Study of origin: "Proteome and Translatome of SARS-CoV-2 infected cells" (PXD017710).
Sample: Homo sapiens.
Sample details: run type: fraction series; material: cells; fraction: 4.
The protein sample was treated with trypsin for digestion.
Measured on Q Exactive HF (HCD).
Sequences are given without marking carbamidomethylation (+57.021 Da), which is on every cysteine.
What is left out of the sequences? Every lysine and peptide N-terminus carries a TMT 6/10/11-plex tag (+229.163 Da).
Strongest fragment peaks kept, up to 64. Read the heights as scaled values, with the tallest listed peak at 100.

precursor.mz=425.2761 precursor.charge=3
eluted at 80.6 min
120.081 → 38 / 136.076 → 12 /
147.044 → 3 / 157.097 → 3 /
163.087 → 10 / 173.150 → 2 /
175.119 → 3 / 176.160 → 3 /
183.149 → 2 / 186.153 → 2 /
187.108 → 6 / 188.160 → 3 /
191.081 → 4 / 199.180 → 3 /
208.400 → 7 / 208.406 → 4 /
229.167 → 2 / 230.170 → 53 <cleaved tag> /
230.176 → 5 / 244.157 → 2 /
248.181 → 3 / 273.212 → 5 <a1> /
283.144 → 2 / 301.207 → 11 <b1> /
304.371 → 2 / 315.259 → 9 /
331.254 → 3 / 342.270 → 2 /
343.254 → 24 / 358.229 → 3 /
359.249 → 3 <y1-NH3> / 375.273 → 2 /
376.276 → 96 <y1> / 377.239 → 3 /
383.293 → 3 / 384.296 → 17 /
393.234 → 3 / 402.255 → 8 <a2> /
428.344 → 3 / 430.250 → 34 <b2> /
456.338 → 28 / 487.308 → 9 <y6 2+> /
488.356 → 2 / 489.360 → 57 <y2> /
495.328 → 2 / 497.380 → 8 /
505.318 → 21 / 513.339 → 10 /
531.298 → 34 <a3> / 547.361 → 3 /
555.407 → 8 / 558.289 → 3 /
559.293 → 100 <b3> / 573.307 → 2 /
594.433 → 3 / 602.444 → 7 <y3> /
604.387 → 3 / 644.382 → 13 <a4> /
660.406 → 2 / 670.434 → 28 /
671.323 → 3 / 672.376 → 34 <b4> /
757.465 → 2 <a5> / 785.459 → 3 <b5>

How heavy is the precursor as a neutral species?
The value is 1272.806 Da, the product of (m/z − 1.00728) and 3.

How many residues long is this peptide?
It contains 7 residues.

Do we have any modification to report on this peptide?
No, none to report.

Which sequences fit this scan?
AEELLLK
Conf.: 0.85
Could also be: AEELILK, 0.05; AEEILIK, 0.05

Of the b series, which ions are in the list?
b1, b2, b3, b4 and b5.

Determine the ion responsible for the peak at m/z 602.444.
m/z 602.444 corresponds to y3, i.e. the last 3 residues (LLK), charge 1+.

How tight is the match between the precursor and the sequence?
We calculate m/z 425.2759, so the error is +0.5 ppm.

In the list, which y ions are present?
y1, y2, y3 and y6.